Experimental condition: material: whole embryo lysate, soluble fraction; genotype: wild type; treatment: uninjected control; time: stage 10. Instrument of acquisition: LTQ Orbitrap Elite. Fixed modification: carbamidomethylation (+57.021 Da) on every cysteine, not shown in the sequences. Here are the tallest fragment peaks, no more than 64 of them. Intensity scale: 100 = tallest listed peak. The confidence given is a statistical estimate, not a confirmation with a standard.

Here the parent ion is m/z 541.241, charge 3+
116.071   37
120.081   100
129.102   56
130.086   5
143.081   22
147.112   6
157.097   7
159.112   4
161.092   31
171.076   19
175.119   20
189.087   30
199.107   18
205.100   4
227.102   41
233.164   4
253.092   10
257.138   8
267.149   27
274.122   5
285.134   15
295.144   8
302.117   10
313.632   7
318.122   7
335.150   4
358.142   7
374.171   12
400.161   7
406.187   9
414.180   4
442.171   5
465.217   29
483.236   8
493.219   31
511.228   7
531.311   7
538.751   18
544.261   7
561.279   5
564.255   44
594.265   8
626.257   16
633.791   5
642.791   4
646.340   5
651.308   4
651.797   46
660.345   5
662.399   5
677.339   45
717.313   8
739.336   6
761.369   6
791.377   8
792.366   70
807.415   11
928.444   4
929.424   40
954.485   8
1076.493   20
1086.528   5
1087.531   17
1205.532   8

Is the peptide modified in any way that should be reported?
Yes, record deamidation on N8.

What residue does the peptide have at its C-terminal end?
Arginine, R.

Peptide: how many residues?
Number of residues: 14.

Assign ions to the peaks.
120.081  imm. F
161.092  a2
171.076  b2-H2O
175.119  y1
189.087  b2
199.107  int(PE-CO)
227.102  int(PE)
253.092  int(HN[+0.9840])
257.138  int(FH-CO)
285.134  int(FH)
302.117  b3-H2O
318.122  y2-NH3
335.150  y2
358.142  int(MPE)
374.171  int(PEF)
400.161  int(FHN[+0.9840])
406.187  y3
414.180  int(EFH)
465.217  y8²⁺
493.219  y4
511.228  int(PEFH)
538.751  y9²⁺
564.255  y5
594.265  y10-H2O²⁺
626.257  int(PEFHN[+0.9840])
642.791  y11-H2O²⁺
651.797  y11²⁺
677.339  y6
717.313  y12²⁺
739.336  int(PEFHN[+0.9840]L)
792.366  y7
929.424  y8
1076.493  y9
1205.532  y10

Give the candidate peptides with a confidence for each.
STMPEFHN[+0.9840]LASACR
ID confidence: 99%

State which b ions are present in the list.
b2.

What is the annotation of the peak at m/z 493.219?
m/z 493.219 = y4; the last 4 residues (SACR), charge 1+.